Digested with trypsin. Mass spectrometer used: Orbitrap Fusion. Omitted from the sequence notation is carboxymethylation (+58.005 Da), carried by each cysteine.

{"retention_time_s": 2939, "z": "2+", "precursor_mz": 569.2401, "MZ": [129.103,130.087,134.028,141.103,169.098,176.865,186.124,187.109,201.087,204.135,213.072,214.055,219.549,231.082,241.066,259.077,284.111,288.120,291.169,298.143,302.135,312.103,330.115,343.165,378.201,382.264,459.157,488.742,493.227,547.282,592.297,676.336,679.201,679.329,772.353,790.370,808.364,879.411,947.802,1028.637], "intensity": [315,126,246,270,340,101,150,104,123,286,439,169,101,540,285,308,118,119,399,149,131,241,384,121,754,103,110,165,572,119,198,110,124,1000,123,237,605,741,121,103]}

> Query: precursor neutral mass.
Neutral mass = 2 × (m/z − 1.00728) = 1136.466 Da.

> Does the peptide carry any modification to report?
No, none.

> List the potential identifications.
CPAESVDSSGK (prob. 0.99)

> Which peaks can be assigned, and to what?
129.103 (y1-H2O); 130.087 (y1-NH3); 134.028 (a1); 141.103 (internal PA-CO); 169.098 (internal PA); 186.124 (y2-H2O); 187.109 (y2-NH3); 201.087 (internal AE); 204.135 (y2); 231.082 (a2); 241.066 (b2-H2O); 259.077 (b2); 288.120 (internal AES); 291.169 (y3); 298.143 (internal PAE); 302.135 (internal SVD); 312.103 (b3-H2O); 330.115 (b3); 378.201 (y4); 459.157 (b4); 493.227 (y5); 592.297 (y6); 679.329 (y7); 790.370 (y8-H2O); 808.364 (y8); 879.411 (y9)

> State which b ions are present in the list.
b2, b3 and b4.

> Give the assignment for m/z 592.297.
m/z 592.297 corresponds to y6, i.e. the last 6 residues (VDSSGK), charge 1+.

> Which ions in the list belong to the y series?
y2, y3, y4, y5, y6, y7, y8 and y9.